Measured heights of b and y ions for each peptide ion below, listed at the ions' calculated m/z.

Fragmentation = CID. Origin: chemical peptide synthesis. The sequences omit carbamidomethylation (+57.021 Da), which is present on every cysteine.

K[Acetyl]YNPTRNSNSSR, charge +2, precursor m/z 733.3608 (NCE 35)
```
262.151 / 12 (y2)
332.654 / 9 (y6++)
334.176 / 100 (b2)
349.183 / 15 (y3)
448.219 / 86 (b3)
463.226 / 17 (y4)
502.251 / 6 (b8++)
509.755 / 55 (y9++)
545.272 / 6 (b4)
550.258 / 68 (y5)
559.273 / 10 (b9++)
566.776 / 21 (y10++)
602.789 / 5 (b10++)
646.320 / 20 (b5)
648.308 / 21 (y11++)
664.301 / 86 (y6)
802.421 / 44 (b6)
820.402 / 8 (y7)
916.464 / 45 (b7)
921.450 / 2 (y8)
1003.496 / 28 (b8)
1018.502 / 8 (y9)
1117.538 / 54 (b9)
1132.545 / 2 (y10)
1204.571 / 33 (b10)
1291.603 / 81 (b11)
```

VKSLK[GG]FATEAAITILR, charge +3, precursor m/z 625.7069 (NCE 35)
```
201.147 / 2 (y3++)
214.647 / 3 (b4++)
228.171 / 9 (b2)
251.671 / 2 (y4++)
288.203 / 11 (y2)
308.213 / 2 (y5++)
315.203 / 2 (b3)
335.716 / 2 (b5++)
343.732 / 2 (y6++)
379.250 / 8 (y7++)
401.287 / 28 (y3)
409.250 / 3 (b6++)
428.287 / 9 (b4)
443.771 / 5 (y8++)
444.769 / 10 (b7++)
494.295 / 21 (y9++)
495.293 / 11 (b8++)
502.335 / 67 (y4)
529.814 / 7 (y10++)
559.814 / 32 (b9++)
595.332 / 80 (b10++)
603.348 / 24 (y11++)
615.419 / 65 (y5)
630.851 / 6 (b11++)
670.425 / 10 (b5)
686.456 / 42 (y6)
687.393 / 100 (b12++)
724.417 / 4 (y12++)
737.917 / 60 (b13++)
757.493 / 29 (y7)
780.959 / 5 (y13++)
794.459 / 24 (b14++)
817.493 / 21 (b6)
824.475 / 22 (y14++)
851.001 / 21 (b15++)
886.536 / 10 (y8)
888.530 / 19 (b7)
987.583 / 8 (y9)
989.578 / 6 (b8)
1058.620 / 1 (y10)
1118.620 / 2 (b9)
```

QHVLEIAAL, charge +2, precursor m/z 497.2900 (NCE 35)
```
203.139 / 10 (y2)
274.176 / 7 (y3)
387.260 / 7 (y4)
396.224 / 15 (b7++)
431.743 / 100 (b8++)
478.277 / 2 (b4)
516.303 / 1 (y5)
607.320 / 5 (b5)
720.404 / 18 (b6)
791.441 / 21 (b7)
862.478 / 23 (b8)
```

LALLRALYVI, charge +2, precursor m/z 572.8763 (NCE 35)
```
185.128 / 2 (b2)
231.170 / 13 (y2)
298.213 / 5 (b3)
376.263 / 1 (b7++)
394.234 / 38 (y3)
411.297 / 25 (b4)
424.274 / 2 (y7++)
457.795 / 28 (b8++)
480.816 / 5 (y8++)
507.318 / 100 (y4)
516.334 / 99 (y9++)
567.398 / 3 (b5)
638.435 / 3 (b6)
734.456 / 5 (y6)
751.519 / 89 (b7)
847.540 / 5 (y7)
914.582 / 51 (b8)
960.624 / 5 (y8)
1013.651 / 28 (b9)
1031.661 / 2 (y9)
```